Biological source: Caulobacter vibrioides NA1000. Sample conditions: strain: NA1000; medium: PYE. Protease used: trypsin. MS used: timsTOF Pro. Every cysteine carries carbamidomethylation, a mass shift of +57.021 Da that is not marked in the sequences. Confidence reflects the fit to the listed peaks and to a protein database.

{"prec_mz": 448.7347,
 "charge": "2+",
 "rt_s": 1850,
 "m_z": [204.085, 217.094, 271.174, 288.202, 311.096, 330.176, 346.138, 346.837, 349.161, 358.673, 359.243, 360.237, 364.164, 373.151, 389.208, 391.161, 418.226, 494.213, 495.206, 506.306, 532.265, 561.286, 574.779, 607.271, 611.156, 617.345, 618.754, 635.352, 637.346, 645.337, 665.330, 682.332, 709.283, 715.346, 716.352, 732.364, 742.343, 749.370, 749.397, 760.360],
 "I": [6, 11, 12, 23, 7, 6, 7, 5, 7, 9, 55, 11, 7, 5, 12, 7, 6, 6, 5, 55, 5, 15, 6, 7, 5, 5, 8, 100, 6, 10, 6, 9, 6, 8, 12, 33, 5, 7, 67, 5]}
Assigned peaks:
  288.202 y2 +IR
  359.243 y3 +A
  506.306 y4 +F
  635.352 y5 +E
  749.397 y6 +N
  391.161 b3 +FNE
  271.174 y2-NH3
  617.345 y5-H2O
  732.364 y6-NH3
  373.151 b3-H2O
First choice: FNEFAIR
Chance of being right: 99%
Elemental formula: C42H61N11O11 | Theoretical neutral mass: 895.4552 Da | Bond coverage: 5 of 6 | Source protein: Probable glycine dehydrogenase (decarboxylating) subunit 1 (gcvPA, B8H4V4) | Protein positions: 380-386 | Organism: Caulobacter vibrioides | Peptide ends: one end was not made by the enzyme